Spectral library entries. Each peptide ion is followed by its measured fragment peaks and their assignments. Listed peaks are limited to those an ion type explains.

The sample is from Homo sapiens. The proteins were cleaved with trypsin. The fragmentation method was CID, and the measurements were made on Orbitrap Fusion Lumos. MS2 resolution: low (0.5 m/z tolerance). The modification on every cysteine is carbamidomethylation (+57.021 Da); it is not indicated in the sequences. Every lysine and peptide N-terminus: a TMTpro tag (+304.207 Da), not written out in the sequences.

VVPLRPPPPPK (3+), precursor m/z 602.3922
404.32  32 b1 / 435.37  100 b5^2 or y9^3 / 451.41  17 y1 / 468.83  58 y6^2 /
503.44  34 b2 / 548.28  20 y2 / 596.53  75 prec-H2O^3 / 651.99  21 y9^2 /
677.98  20 b10^2 / 701.44  65 y10^2 / 742.50  40 y4 / 839.49  19 y5 /
869.56  42 b5 / 936.63  35 y6 / 937.65  17 y6 M+1
P(correct): 0.99

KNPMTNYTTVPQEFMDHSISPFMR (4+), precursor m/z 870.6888
426.31  35 b2^2 / 550.39  51 y4 / 637.27  93 y5 / 647.82  61 b6^2 /
729.49  85 b7^2 or y18^3 / 750.42  85 y6 / 812.82  63 y13^2 / 830.95  63 b9^2 /
837.48  100 y7 / 852.63  41 y14-H2O^2 / 861.86  58 y14^2 / 902.09  50 y15-H2O^2 /
974.48  90 y8 / 975.51  40 y8 M+1 / 1011.91  39 y17^2 / 1084.49  46 y18-H2O^2 /
1089.54  50 y9 / 1090.52  43 y9 M+1
P(correct): 0.99

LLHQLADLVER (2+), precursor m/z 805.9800
418.35  36 b1 / 516.33  100 y4 / 531.40  25 b2 / 668.41  18 b3 /
702.35  23 y6 / 909.53  19 b5 / 943.53  21 y8 / 1080.53  51 y9 /
1095.63  87 b7 / 1096.65  37 b7 M+1 / 1193.66  58 y10 / 1194.75  19 y10 M+1 /
1436.84  21 b10
P(correct): 0.99